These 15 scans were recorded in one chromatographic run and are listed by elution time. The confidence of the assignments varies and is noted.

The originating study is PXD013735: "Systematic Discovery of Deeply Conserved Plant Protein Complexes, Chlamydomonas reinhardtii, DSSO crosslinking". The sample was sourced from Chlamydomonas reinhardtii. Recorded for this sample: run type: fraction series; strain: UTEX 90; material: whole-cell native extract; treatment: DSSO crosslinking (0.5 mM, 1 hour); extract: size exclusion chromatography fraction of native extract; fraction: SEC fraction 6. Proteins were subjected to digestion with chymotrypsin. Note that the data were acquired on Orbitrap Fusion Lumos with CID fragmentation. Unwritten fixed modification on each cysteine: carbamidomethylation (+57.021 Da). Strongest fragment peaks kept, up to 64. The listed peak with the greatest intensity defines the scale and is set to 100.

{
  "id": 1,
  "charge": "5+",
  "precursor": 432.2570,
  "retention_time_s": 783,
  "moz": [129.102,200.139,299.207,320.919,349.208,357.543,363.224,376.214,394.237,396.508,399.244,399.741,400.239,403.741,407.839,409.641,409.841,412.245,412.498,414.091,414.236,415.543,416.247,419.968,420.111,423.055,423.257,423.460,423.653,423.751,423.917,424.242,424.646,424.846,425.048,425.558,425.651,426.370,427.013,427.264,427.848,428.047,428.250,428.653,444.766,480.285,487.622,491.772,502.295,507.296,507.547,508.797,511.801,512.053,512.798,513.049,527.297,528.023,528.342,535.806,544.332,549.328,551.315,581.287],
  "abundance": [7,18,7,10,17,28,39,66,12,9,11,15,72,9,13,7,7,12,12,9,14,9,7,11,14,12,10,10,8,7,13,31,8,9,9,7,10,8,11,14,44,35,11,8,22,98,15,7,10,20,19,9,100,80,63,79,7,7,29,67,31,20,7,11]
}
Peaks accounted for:
299.21	KAV internal
349.21	b7 2+
357.54	b11 3+
363.22	y11 3+
399.24	GRGK internal
400.24	b12 3+
423.92	b13 3+
428.65	prec-H2O 5+
444.77	y9 2+
480.29	y10 2+
487.62	y15 3+
527.30	b11-NH3 2+
535.81	b11 2+
544.33	y11 2+
549.33	y17 3+
Proposed peptides:
1. (ac)-AGRGKGKTSGKKAVSRSAKAGL (50%)

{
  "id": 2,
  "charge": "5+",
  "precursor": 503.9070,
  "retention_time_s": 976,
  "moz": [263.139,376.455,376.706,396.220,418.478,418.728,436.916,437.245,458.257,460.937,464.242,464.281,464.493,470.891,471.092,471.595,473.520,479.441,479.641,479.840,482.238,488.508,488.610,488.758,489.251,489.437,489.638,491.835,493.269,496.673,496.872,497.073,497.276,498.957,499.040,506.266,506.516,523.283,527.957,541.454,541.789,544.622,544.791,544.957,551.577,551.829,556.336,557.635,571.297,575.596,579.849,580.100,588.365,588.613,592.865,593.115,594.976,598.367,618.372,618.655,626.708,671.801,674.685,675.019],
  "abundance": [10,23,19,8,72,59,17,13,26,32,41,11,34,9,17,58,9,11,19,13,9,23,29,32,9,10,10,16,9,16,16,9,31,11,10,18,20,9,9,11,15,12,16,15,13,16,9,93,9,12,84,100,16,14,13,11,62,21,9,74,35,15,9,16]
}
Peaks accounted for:
464.28	b9 2+
471.60	b14 3+
618.37	b18 3+
Proposed peptides:
1. AKIAKGEKTGGQKDKAIKAIGKKF (60%)

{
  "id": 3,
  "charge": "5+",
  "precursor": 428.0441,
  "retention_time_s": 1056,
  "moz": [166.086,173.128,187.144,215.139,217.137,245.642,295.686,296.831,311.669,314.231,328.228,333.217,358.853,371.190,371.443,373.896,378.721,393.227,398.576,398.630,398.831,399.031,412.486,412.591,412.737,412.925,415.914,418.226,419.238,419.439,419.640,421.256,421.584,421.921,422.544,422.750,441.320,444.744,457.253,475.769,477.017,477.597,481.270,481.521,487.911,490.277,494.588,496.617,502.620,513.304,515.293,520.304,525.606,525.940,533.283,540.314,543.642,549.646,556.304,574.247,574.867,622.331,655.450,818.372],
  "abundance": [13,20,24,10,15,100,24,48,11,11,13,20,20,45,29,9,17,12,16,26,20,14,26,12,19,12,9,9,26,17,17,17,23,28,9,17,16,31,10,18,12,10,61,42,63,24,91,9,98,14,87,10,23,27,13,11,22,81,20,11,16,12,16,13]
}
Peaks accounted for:
166.09	y1
187.14	a2
215.14	b2
245.64	y4 2+
328.23	b6 2+
393.23	y3
441.32	KKIA internal
457.25	y8 2+
490.28	y4
494.59	y14 3+
513.30	b10 2+
549.65	b16 3+
556.30	y10 2+
622.33	PTKSAH internal
655.45	b6
Proposed peptides:
1. TLKKIAPDGTPTKSAHPARF (90%)
Monoisotopic mass: 2135.1851 Da
Explained intensity: 28%
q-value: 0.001
Protein match: Nucleolar protein 10 (CHLRE_05g237700v5, A8J8A6)
Position in protein: 16-35

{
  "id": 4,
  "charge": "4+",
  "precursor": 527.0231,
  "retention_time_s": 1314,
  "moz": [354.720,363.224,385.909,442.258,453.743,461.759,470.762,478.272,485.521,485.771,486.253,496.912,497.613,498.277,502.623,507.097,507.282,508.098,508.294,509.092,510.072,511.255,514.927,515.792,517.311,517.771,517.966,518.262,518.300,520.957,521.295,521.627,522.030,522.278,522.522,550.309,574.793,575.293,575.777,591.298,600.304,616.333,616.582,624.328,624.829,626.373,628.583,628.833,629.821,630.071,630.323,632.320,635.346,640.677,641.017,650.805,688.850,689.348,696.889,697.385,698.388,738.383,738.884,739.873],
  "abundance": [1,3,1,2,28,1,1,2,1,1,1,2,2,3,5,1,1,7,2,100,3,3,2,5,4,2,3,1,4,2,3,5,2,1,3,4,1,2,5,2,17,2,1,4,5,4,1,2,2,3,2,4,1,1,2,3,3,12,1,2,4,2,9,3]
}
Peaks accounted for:
453.74	y7 2+
478.27	b9 2+
511.26	y8 2+
522.52	prec-H2O 4+
575.78	y9 2+
591.30	b11-H2O 2+
600.30	b11 2+
632.32	y10 2+
689.35	y11 2+
739.87	y12 2+
Proposed peptides:
1. RKAAAETNLEDPTTRREF (90%)
Monoisotopic mass: 2104.0661 Da
Explained intensity: 25%
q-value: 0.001
Protein match: USP domain-containing protein (CHLRE_12g508250v5, A0A2K3D2Q9)
Position in protein: 1789-1806

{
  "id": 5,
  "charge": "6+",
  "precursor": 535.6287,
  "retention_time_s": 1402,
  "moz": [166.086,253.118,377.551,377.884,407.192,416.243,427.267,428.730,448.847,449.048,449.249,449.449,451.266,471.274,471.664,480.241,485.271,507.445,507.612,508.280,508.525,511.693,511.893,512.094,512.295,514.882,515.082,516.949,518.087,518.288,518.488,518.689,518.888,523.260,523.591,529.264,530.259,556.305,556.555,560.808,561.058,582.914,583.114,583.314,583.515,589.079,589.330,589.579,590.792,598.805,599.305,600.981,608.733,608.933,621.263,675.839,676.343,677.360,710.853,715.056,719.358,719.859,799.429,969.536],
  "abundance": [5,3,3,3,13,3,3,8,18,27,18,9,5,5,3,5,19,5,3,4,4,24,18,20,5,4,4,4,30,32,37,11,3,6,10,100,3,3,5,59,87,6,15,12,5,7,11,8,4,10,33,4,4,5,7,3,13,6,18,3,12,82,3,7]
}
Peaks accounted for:
377.55	y11 3+
377.88	y11 3+ 13C
416.24	y8 2+
427.27	b5
428.73	b9 2+
485.27	b10 2+
600.98	y18 3+
677.36	y20 3+
715.06	y21 3+
969.54	b10
Proposed peptides:
1. GLKGAKDADLPITKGPQTTGENGKGGSVRSRL (90%)
Monoisotopic mass: 3207.7324 Da
Explained intensity: 6%
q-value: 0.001
Protein match: Photosystem I reaction center subunit VI, chloroplastic (PSAH, P13352)
Position in protein: 99-130

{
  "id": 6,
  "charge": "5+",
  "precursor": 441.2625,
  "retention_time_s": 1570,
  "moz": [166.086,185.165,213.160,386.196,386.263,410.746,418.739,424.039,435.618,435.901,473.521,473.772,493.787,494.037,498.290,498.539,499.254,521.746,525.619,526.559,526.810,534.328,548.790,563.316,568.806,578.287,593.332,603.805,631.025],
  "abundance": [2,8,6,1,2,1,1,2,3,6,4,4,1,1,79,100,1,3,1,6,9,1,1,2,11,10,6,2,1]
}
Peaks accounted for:
185.17	a2
213.16	b2
473.77	y9-NH3 2+
593.33	y17 3+
631.03	y18 3+
Proposed peptides:
1. VIVINADKVTVSGKKPAAKTY (60%)

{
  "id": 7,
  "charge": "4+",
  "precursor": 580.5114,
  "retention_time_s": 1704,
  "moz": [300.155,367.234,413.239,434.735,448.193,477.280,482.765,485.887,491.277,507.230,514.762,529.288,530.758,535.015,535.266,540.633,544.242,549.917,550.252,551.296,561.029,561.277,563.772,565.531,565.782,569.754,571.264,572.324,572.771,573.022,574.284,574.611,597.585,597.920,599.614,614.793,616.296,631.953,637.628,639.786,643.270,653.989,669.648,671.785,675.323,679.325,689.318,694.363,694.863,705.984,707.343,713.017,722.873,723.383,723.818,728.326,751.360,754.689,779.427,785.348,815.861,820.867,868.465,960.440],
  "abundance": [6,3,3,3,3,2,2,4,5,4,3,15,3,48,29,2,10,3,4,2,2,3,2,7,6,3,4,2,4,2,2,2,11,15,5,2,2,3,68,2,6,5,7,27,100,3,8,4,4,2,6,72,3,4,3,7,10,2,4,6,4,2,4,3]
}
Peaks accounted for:
529.29	y4
544.24	b14 3+
597.59	b15 3+
597.92	b15 3+ 13C
614.79	b10 2+
689.32	y5
815.86	b14 2+
Proposed peptides:
1. M(ox)VKPDREPCVGCGQCPRAW (60%)

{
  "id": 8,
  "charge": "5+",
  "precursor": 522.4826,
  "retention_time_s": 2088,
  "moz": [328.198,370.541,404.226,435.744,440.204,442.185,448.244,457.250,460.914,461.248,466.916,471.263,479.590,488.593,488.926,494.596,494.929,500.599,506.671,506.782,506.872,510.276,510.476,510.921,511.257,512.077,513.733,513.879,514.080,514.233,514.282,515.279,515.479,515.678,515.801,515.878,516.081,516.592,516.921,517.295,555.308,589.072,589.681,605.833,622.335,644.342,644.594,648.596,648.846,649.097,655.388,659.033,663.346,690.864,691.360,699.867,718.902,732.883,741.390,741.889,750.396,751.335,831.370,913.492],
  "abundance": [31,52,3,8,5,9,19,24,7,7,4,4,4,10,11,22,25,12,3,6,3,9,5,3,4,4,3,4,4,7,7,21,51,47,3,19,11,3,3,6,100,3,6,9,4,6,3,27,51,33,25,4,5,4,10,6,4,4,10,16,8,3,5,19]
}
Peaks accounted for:
370.54	y10 3+
404.23	y11 3+
435.74	y7 2+
466.92	b12 3+
471.26	y8 2+
500.60	b13 3+
506.78	y9 2+
555.31	y10 2+
605.83	y11 2+
663.35	y12 2+
690.86	b12-H2O 2+
691.36	b12-NH3 2+
699.87	b12 2+
741.39	b13-H2O 2+
741.89	b13-NH3 2+
750.40	b13 2+
Proposed peptides:
1. QQPVLKKAFQDDTPAAPPPKREF (90%)
Monoisotopic mass: 2607.3809 Da
Explained intensity: 30%
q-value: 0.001
Protein match: Cytochrome b6-f complex subunit petO, chloroplastic (PETO, Q9LLC6)
Position in protein: 56-78

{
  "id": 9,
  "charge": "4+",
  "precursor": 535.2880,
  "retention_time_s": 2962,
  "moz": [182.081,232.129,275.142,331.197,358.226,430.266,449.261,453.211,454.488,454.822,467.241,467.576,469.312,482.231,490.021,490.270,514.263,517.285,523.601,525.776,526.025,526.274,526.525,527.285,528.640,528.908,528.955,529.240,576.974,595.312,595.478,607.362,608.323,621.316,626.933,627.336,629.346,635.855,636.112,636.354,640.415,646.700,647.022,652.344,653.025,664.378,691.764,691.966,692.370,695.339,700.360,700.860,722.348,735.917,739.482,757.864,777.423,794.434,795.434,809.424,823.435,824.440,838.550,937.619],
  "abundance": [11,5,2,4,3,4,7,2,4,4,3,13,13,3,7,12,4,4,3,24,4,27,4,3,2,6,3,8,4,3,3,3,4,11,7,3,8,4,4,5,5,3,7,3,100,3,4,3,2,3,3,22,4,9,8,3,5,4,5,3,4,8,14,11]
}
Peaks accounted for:
182.08	y1
449.26	b9 2+
621.32	y10 2+
629.35	b17 3+
653.03	b18 3+
722.35	y12 2+
757.86	y13 2+
Proposed peptides:
1. AIRVIAASDPKM(ox)LDKM(ox)LAY (90%)
Monoisotopic mass: 2137.1275 Da
Explained intensity: 30%
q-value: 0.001
Protein match: phosphoribosylaminoimidazole carboxylase (CHLRE_12g503300v5, A8IJJ8)
Position in protein: 608-626

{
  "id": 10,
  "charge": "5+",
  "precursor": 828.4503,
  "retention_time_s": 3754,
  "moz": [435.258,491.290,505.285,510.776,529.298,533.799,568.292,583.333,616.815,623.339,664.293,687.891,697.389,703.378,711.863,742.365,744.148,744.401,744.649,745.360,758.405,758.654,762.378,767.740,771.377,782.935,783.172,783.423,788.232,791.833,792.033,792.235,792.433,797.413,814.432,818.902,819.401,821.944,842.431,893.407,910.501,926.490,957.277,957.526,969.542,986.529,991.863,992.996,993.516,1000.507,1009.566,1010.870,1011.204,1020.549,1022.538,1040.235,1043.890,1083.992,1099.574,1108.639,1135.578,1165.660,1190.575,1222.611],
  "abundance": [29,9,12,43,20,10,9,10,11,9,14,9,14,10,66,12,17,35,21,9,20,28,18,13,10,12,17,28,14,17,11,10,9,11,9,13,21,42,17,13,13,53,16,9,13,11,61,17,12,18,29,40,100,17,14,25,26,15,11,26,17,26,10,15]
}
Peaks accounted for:
505.29	b9 2+
510.78	y9 2+
568.29	y10 2+
583.33	b11 2+
616.82	y11 2+
623.34	b12-NH3 2+
797.41	b7
821.94	y15 2+
910.50	b8
926.49	y25 3+
969.54	b27 3+
991.86	y27 3+
1009.57	b9
1010.87	y28 3+
1011.20	y28 3+ 13C
1020.55	y9
1040.24	b29 3+
1043.89	y29 3+
1108.64	b10
1135.58	y10
1165.66	b11
Proposed peptides:
1. SPEQKNILVVGPVPGKKYSEM(ox)VVPILSPDPAKNKNVSY (85%)
Monoisotopic mass: 4137.2184 Da
Explained intensity: 46%
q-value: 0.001
Protein match: Cytochrome f (petA, P23577)
Position in protein: 137-174

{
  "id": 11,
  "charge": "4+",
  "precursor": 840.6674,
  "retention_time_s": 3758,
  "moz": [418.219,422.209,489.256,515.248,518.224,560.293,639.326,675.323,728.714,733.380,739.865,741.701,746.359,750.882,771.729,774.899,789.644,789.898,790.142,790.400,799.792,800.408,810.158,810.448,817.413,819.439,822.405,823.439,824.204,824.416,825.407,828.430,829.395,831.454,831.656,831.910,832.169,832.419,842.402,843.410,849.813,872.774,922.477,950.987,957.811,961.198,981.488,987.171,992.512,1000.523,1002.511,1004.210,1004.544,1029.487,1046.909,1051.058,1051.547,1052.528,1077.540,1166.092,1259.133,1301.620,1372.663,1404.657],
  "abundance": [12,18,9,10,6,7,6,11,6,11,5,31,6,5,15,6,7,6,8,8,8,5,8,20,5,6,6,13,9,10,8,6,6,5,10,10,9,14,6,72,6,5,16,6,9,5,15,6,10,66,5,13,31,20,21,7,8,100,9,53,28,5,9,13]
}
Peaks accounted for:
418.22	y3
422.21	y8 2+
489.26	y4
515.25	y9 2+
518.22	TTEW internal
560.29	y5
675.32	y6
746.36	y7
825.41	y8-H2O
843.41	y8
922.48	b20 2+
950.99	b21 2+
957.81	b30 3+
981.49	b31 3+
1000.52	b22 2+
1029.49	y9
1166.09	b25 2+
1259.13	b26 2+
Proposed peptides:
1. SAVAGSPATKTADVGSSRTVGVTTEWPADAAGRW (90%)
Monoisotopic mass: 3358.6542 Da
Explained intensity: 42%
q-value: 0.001
Protein match: PBP domain-containing protein (CHLRE_15g635067v5, A0A2K3CWD5)
Position in protein: 197-230

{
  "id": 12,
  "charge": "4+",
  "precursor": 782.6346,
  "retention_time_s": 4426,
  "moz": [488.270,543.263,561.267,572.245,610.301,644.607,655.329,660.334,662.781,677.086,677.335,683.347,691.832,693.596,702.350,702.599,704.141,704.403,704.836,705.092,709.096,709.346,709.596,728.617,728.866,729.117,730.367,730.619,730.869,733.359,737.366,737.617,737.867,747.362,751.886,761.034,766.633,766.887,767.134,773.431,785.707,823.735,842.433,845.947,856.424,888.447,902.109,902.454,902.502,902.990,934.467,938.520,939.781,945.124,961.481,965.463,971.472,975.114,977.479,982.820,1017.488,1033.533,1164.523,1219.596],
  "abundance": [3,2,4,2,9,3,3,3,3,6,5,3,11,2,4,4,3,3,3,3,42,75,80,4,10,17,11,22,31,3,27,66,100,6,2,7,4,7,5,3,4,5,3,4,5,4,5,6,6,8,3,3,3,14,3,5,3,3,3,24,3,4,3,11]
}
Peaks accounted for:
543.26	b9 2+
561.27	y4
660.33	y5
662.78	y10 2+
728.62	y24 4+
728.87	y24 4+ 13C
729.12	y24 4+ 13C2
747.36	b19 3+
751.89	b13-H2O 2+
766.63	prec-CH4SO 4+
766.89	prec-CH4SO 4+ 13C
767.13	prec-CH4SO 4+ 13C2
785.71	b20 3+
842.43	b7
845.95	b15 2+
856.42	b22 3+
888.45	y7
902.11	b23 3+
945.12	b24 3+
965.46	y16 2+
971.47	b8
982.82	b25 3+
1017.49	y8
1164.52	y9
Proposed peptides:
1. TDNRIIEENLGKHGLICM(ox)EDLVHEIY (99%)
Monoisotopic mass: 3126.5114 Da
Explained intensity: 19%
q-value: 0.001
Protein match: 60S ribosomal protein L7 (CHLRE_12g537800v5, A0A2K3D598)
Position in protein: 161-186

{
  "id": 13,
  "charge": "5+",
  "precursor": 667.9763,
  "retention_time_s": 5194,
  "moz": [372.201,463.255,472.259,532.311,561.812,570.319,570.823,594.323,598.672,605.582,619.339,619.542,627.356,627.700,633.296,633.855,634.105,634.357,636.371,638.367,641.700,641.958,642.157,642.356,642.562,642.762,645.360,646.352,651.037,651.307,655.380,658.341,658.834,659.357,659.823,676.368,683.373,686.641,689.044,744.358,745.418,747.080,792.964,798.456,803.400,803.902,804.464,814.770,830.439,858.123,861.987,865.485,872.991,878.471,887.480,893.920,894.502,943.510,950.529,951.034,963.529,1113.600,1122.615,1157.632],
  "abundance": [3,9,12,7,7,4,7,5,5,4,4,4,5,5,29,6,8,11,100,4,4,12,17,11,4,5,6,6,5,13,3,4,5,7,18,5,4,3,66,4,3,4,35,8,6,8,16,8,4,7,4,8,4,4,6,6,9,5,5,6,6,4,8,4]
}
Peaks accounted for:
372.20	b7 2+
463.26	b9-H2O 2+
472.26	b9 2+
561.81	b11-NH3 2+
570.32	b11 2+
594.32	y5
598.67	b17 3+
636.37	y11 2+
689.04	b20 3+
798.46	y22 3+
804.46	y7
861.99	b16 2+
943.51	b9
1122.62	b11-NH3
Proposed peptides:
1. AGHQIHVSLPVNKLLDAGVDPKEIPLPHDLL (90%)
Monoisotopic mass: 3334.8401 Da
Explained intensity: 40%
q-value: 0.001
Protein match: Photosystem I P700 chlorophyll a apoprotein A1 (psaA, P12154)
Position in protein: 214-244

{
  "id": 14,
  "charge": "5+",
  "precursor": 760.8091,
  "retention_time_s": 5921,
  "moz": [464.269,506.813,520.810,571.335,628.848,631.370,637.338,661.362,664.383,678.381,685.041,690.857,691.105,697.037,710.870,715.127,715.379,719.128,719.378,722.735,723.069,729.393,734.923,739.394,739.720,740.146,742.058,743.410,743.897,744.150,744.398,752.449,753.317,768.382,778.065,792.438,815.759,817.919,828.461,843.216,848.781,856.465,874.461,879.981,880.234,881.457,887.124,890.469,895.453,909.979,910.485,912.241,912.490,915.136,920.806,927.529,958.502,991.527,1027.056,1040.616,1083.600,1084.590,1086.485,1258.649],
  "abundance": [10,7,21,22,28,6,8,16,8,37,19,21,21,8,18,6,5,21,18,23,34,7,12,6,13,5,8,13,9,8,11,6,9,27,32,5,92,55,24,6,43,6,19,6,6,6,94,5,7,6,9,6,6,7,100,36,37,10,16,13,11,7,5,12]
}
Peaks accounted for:
464.27	b9 2+
520.81	b10 2+
571.34	b11 2+
628.85	b12 2+
637.34	y10 2+
661.36	b18 3+
678.38	b13 2+
685.04	b19 3+
697.04	y17 3+
710.87	y11 2+
722.74	b20 3+
723.07	b20 3+ 13C
729.39	b7
734.92	b14 2+
739.72	y18 3+
768.38	y12 2+
778.07	y19 3+
792.44	b15 2+
815.76	y20 3+
817.92	y13 2+
828.46	b8
848.78	y21 3+
856.47	b16 2+
874.46	y14 2+
887.12	y22 3+
909.98	y15 2+
910.49	y15 2+ 13C
920.81	y23 3+
927.53	b9
958.50	y24 3+
1027.06	b19 2+
1040.62	b10
1083.60	b20 2+
Proposed peptides:
1. GPEFGKLVVITDVIDQNRALVDFPEQERRVVNF (99%)
Monoisotopic mass: 3799.0057 Da
Explained intensity: 76%
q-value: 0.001
Protein match: Large ribosomal subunit protein eL14 domain-containing protein (CHLRE_17g701200v5, A8IQE3)
Position in protein: 18-50

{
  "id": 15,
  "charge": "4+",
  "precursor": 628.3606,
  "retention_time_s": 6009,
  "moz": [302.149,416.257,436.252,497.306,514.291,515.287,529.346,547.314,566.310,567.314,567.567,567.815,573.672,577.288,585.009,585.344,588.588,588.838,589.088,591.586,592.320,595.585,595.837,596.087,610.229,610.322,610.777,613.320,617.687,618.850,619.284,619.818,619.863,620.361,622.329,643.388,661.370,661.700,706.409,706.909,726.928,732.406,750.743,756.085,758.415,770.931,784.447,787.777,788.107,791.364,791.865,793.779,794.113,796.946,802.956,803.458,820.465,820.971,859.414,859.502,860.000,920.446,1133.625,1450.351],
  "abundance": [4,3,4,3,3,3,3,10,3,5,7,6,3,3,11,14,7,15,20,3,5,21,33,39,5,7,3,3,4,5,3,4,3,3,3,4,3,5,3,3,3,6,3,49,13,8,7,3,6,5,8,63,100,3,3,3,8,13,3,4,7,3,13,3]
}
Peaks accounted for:
436.25	y8 2+
514.29	b9 2+
529.35	y5
547.31	b15 3+
585.01	b16 3+
585.34	b16 3+ 13C
643.39	y6
661.37	b18 3+
661.70	b18 3+ 13C
706.41	b13 2+
706.91	b13 2+ 13C
732.41	b20 3+
756.09	b21 3+
758.42	y7
770.93	b14 2+
793.78	b22 3+
794.11	b22 3+ 13C
820.47	b15 2+
820.97	b15 2+ 13C
1133.63	b21 2+
Proposed peptides:
1. INKDVTDLKTIAVEVLDNGRAIL (90%)
Monoisotopic mass: 2509.4116 Da
Explained intensity: 54%
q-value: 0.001
Protein match: Pherophorin-C3 protein (CHLRE_06g278162v5, Q3HTK4)
Position in protein: 118-140